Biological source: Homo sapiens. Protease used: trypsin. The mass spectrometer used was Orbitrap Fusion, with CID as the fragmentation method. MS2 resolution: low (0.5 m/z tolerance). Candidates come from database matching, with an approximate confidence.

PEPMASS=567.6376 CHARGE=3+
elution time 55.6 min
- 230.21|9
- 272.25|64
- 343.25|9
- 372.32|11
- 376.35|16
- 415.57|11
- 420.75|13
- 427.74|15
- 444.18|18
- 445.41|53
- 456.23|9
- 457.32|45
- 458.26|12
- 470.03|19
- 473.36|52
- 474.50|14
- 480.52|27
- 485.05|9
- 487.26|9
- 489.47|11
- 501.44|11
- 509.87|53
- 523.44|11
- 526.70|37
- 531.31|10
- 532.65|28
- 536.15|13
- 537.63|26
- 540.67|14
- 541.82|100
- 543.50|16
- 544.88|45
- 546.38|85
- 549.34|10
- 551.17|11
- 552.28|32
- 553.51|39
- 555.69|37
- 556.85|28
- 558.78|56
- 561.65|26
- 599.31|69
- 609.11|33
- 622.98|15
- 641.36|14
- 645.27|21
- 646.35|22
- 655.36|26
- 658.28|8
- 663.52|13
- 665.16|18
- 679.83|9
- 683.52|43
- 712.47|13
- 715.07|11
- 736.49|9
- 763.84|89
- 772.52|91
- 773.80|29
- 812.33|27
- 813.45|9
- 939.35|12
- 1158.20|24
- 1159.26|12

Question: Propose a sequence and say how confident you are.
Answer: [+229.1629]-LNPEEC[+57.0215]ADVLRR [0.99]

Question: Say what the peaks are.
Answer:
  444.18 y3
  543.50 y4
  272.25 y4++
  658.28 y5
  445.41 y7++
  509.87 y8++
  622.98 y10++
  679.83 y11++
  343.25 b1
  457.32 b2
  683.52 b4
  812.33 b5
  763.84 b11++
  641.36 y5-NH3
  655.36 a4
  458.26 b2 isotope
  813.45 b5 isotope

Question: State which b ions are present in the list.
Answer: b1, b2, b4, b5 and b11.